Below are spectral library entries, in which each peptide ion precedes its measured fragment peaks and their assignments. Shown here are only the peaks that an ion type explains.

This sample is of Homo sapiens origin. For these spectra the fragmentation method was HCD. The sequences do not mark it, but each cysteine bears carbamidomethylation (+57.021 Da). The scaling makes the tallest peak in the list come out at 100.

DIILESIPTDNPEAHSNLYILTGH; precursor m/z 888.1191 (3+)
BEGIN PEAKS
* (199.181 12) = II-CO internal
* (201.123 41) = a2
* (213.098 25) = y2
* (227.175 13) = II internal
* (229.118 50) = b2
* (243.134 14) = LE internal
* (298.140 9) = PEA internal
* (312.154 16) = LES-H2O internal
* (314.146 31) = y3
* (330.166 9) = LES internal
* (342.202 58) = b3
* (356.218 8) = ILE internal
* (427.231 24) = y4
* (428.177 11) = PTDN internal
* (455.285 20) = b4
* (584.328 9) = b5
* (653.353 24) = b6-H2O
* (703.375 4) = y6
* (726.356 9) = y13++
* (766.432 6) = b7-H2O
* (783.385 17) = y14++
* (930.949 8) = y17-H2O++
* (931.445 14) = y17-NH3++
* (939.952 100) = y17++
* (996.497 13) = y18++
* (1017.537 10) = y9
* (1018.537 10) = y9 M+1
* (1040.010 7) = y19++
* (1040.508 10) = y19++ M+1
* (1096.023 7) = y20-NH3++
* (1104.533 13) = y20++
* (1154.599 14) = y10
* (1161.063 6) = y21++
* (1451.721 13) = y13
* (1565.752 16) = y14
* (1878.873 10) = y17
END PEAKS
Estimated confidence: 99%

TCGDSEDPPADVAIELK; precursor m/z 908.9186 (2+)
BEGIN PEAKS
* (129.102 2) = y1-H2O
* (133.044 1) = imm. C(cam)
* (147.113 4) = y1
* (218.059 3) = CG internal
* (234.090 6) = a2
* (260.088 1) = GDS internal
* (260.197 7) = y2
* (262.085 27) = b2
* (266.149 1) = PPA internal
* (284.125 2) = PAD internal
* (319.107 5) = b3
* (332.109 3) = DSE internal
* (333.085 9) = CGD internal
* (371.230 5) = y3-H2O
* (381.176 10) = DPPA internal
* (389.239 8) = y3
* (416.122 1) = b4-H2O
* (420.118 3) = CGDS internal
* (434.134 14) = b4
* (502.323 5) = y4
* (503.158 3) = b5-H2O
* (521.168 4) = b5
* (526.805 5) = y10++
* (551.283 6) = PPADVA internal
* (573.360 12) = y5
* (632.197 7) = b6-H2O
* (650.209 4) = b6
* (672.427 7) = y6
* (747.221 9) = b7-H2O
* (765.235 21) = b7
* (787.456 5) = y7
* (955.545 12) = y9
* (1034.587 2) = y10-H2O
* (1052.598 100) = y10
* (1145.414 1) = b11
* (1167.632 15) = y11
* (1244.464 1) = b12
* (1383.703 7) = y13
END PEAKS
Estimated confidence: 99%

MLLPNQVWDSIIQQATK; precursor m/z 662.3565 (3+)
BEGIN PEAKS
* (147.113 10) = y1
* (159.092 64) = imm. W
* (173.092 10) = AT internal
* (173.129 19) = SI-CO internal
* (201.123 10) = SI internal
* (212.102 15) = PN internal
* (217.137 71) = a2
* (242.149 13) = IQ internal
* (245.131 50) = b2
* (248.160 15) = y2
* (340.161 45) = PNQ internal
* (358.216 23) = b3
* (439.231 17) = PNQV internal
* (447.258 16) = y4
* (558.292 22) = y5-NH3
* (575.314 58) = y5
* (688.396 100) = y6
* (697.364 20) = b6
* (796.442 20) = b7
* (801.481 17) = y7
* (888.507 39) = y8
* (1003.540 63) = y9
* (1189.628 59) = y10
END PEAKS
Estimated confidence: 99%